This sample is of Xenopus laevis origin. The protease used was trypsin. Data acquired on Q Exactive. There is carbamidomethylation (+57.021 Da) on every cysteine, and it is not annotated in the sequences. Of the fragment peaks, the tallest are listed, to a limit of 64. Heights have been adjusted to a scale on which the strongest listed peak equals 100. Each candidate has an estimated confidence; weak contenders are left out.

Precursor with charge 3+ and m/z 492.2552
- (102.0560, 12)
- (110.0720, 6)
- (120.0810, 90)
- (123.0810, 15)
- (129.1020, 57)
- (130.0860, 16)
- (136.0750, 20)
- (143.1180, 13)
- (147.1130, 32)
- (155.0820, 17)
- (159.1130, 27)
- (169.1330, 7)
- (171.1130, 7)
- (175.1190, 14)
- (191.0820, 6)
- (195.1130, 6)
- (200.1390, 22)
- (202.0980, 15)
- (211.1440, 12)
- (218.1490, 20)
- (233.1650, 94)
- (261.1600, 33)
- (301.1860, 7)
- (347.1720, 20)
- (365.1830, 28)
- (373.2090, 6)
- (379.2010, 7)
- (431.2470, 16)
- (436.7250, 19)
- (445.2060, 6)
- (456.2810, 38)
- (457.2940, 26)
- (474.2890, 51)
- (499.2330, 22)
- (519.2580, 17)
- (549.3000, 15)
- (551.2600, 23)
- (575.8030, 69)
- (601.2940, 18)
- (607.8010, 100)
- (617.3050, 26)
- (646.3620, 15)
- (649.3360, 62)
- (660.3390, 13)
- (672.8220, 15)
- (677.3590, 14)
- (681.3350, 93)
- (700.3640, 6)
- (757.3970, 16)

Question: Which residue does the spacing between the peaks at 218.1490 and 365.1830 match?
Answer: gap=147.0340; residue=methionine (M) with oxidation; residue mass=147.0354

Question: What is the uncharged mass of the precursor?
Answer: Subtract 1.00728 from the m/z and multiply the result by 3: 1473.744 Da.

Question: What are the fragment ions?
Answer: {"110.0720": "immonium H", "120.0810": "immonium F", "129.1020": "y(1)-H2O", "130.0860": "y(1)-NH3", "147.1130": "y(1)", "200.1390": "y(2)-H2O", "218.1490": "y(2)", "233.1650": "a(2)", "261.1600": "b(2)", "301.1860": "y(3)-CH4SO", "347.1720": "y(3)-H2O", "365.1830": "y(3)", "436.7250": "y(7)^2+", "519.2580": "y(9)-CH4SO^2+", "551.2600": "y(9)^2+", "575.8030": "y(10)-CH4SO^2+", "607.8010": "y(10)^2+", "649.3360": "y(11)-CH4SO^2+", "672.8220": "y(11)-NH3^2+", "681.3350": "y(11)^2+"}

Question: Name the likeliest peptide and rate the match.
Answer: IFLNDDRHVM[Oxidation]AK - near certain

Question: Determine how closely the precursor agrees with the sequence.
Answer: The calculated m/z equals 492.2539; accordingly, the error equals +2.7 ppm.

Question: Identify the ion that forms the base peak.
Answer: m/z 607.8010 is assigned as y(10)^2+, that is, the last 10 residues (LNDDRHVMAK), charge 2+.

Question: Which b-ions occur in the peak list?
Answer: b2.